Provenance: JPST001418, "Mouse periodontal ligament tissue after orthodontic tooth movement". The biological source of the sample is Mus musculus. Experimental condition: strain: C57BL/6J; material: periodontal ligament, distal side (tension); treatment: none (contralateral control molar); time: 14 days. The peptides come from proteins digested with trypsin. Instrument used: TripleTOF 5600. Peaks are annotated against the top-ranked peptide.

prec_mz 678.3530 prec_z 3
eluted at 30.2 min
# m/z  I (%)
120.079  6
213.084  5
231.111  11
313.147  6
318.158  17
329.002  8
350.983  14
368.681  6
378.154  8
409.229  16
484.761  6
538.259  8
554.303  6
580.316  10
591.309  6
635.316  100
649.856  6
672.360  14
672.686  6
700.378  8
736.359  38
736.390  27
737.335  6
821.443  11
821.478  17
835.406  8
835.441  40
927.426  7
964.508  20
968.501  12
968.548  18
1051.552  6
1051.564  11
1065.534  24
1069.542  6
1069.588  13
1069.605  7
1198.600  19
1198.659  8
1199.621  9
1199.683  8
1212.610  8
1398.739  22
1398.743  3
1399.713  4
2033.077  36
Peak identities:
120.079 → imm. F
318.158 → y5++
368.681 → y6++
538.259 → y4
580.316 → b6
635.316 → y5
672.686 → precursor-NH3+++
736.359 → y6
821.443 → b8
835.441 → y7
968.501 → b9
1051.552 → b10-H2O
1065.534 → y9
1069.588 → b10
1198.600 → b11
1212.610 → y10
1398.739 → b13
Sequences that fit: {"VPAPTNLQFTEVTPESFR": 0.90}
Monoisotopic mass: 2032.0266 Da
Error: +5.2 ppm
Bonds covered: 8 of 17
Protein match: Collagen alpha-1(XII) chain (Col12a1, Q60847)
Residues: 1655-1672
Species: Mus musculus
Order taken from the database: V1-N6, L7-Q8, E15-R18